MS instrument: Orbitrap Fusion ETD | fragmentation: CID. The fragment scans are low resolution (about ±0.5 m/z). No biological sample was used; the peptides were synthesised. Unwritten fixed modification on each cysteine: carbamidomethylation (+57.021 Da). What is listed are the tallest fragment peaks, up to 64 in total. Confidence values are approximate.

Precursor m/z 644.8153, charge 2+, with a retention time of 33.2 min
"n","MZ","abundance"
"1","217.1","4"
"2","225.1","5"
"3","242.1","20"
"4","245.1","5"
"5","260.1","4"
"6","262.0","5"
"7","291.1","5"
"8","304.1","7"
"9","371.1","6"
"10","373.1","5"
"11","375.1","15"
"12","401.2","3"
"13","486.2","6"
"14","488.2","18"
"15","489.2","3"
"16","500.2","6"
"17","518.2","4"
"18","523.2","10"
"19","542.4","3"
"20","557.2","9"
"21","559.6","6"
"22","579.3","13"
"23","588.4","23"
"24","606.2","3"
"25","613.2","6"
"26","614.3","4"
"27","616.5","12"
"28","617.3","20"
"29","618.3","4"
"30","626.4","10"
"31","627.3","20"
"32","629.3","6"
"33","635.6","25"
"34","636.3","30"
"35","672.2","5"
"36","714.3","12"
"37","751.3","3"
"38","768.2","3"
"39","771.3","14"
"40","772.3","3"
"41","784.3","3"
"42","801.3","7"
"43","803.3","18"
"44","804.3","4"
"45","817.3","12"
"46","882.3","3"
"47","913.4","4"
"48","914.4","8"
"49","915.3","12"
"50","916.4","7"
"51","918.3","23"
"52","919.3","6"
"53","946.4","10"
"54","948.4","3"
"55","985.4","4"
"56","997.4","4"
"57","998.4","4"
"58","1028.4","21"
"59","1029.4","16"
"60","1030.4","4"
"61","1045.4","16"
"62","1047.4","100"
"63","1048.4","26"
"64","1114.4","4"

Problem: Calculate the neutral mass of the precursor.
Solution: Computed: 1287.616 Da. Method: (m/z − 1.00728) × 2.

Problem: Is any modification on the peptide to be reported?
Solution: Negative.

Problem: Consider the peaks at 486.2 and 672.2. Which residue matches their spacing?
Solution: Spacing 186.0 -> tryptophan (W), residue mass 186.1.

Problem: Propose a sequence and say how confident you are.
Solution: IQEDWELAER
Reliability: 99%
Other candidates: n/a

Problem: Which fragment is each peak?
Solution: {"304.1": "y2", "375.1": "y3", "488.2": "y4", "617.3": "y5", "803.3": "y6", "918.3": "y7", "1047.4": "y8", "588.4": "y9++", "242.1": "b2", "371.1": "b3", "486.2": "b4", "672.2": "b5", "801.3": "b6", "914.4": "b7", "985.4": "b8", "1114.4": "b9", "579.3": "y9-H2O++", "225.1": "b2-NH3", "784.3": "b6-NH3", "635.6": "precursor-H2O++", "489.2": "y4 isotope", "618.3": "y5 isotope", "804.3": "y6 isotope", "919.3": "y7 isotope", "1048.4": "y8 isotope"}

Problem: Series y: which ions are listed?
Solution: y2, y3, y4, y5, y6, y7, y8 and y9.

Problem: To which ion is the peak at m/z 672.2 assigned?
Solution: The signal at m/z 672.2 corresponds to b5, namely the first 5 residues (IQEDW), charge 1+.